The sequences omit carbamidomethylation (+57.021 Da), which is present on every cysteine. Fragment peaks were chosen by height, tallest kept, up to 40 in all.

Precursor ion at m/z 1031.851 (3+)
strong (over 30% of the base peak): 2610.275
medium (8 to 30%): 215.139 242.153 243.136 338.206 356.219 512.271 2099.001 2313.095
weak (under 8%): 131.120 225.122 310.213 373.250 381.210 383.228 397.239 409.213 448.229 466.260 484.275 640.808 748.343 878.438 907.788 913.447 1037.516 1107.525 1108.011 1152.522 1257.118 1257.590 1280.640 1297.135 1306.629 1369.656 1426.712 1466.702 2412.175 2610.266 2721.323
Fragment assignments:
448.229: y3
1037.516: y8
1152.522: y9
1280.640: y10
640.808: y10(2+)
1466.702: y11
2099.001: y17
1107.525: y18(2+)
2313.095: y19
2412.175: y20
1257.118: y21(2+)
2610.266: y22
1369.656: y23(2+)
243.136: b2
356.219: b3
484.275: b4
913.447: y14-H2O(2+)
1297.135: y22-NH3(2+)
2721.323: y23-NH3
225.122: b2-H2O
338.206: b3-H2O
466.260: b4-H2O
215.139: a2
512.271: int(PTVVD)
Suggested sequence: EIIQPTVVDPASFMVWKDEAFEIWSR
Estimated confidence: 99%
Backbone bonds with an ion: 13 of 25
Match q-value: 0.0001
Species: Actinidia chinensis
Neutral mass: 3092.531 Da
Residues the ladder does not order: E1-I2, P10-V15, E19-I23, W24-R26

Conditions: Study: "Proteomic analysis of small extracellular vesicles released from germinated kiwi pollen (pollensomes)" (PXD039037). The material is from Actinidia chinensis. The sample: material: extracellular vesicles from pollen; treatment: germinated pollen; medium: germination medium (10% sucrose, boric acid, calcium nitrate). Digestion of the proteins employed trypsin. What were the spectra measured on? TripleTOF 6600.